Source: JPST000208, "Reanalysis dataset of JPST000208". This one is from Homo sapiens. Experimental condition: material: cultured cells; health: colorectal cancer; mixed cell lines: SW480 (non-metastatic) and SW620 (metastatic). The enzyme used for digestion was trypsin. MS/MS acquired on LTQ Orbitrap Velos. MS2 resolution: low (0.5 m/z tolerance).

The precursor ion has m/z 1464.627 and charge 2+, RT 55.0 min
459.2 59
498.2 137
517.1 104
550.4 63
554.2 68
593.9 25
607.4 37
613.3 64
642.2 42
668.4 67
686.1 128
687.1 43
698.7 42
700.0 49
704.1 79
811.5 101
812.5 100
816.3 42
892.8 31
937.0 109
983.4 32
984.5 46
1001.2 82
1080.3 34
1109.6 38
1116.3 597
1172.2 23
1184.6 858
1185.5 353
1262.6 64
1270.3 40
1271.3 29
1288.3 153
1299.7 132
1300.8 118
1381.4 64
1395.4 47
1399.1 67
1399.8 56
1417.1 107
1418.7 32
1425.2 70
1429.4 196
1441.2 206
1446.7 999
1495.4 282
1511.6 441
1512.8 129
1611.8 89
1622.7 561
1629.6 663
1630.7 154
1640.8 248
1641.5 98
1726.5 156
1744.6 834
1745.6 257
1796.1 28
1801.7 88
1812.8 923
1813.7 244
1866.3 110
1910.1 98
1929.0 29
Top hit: HSTSGTDEGEDGDEPDDGSNDVVDLLPR
ID confidence: 90%
Not ruled out: none
Modified residues: none
Formula: C116H178N34O55
Cleavages seen: 11 of 27
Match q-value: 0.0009
Source protein: Cytoskeleton-associated protein 5 (CKAP5, Q14008)
Position in protein: 827-854
Neutral mass: 2927.239 Da
Assigned peaks:
498.2: y4
554.2: b6-NH3
613.3: y5
668.4: b7-H2O
686.1: b7
687.1: b7 isotope
811.5: y7
983.4: b10-H2O
1001.2: b10
1109.6: y10-H2O
1116.3: b11
1184.6: y11
1185.5: y11 isotope
1270.3: b13-H2O
1271.3: b13-H2O isotope
1288.3: b13
1299.7: y12
1300.8: y12 isotope
1511.6: y14
1512.8: y14 isotope
1629.6: b16
1630.7: b16 isotope
1640.8: y15
1726.5: b17-H2O
1744.6: b17
1745.6: b17 isotope
1801.7: b18
1812.8: y17
1813.7: y17 isotope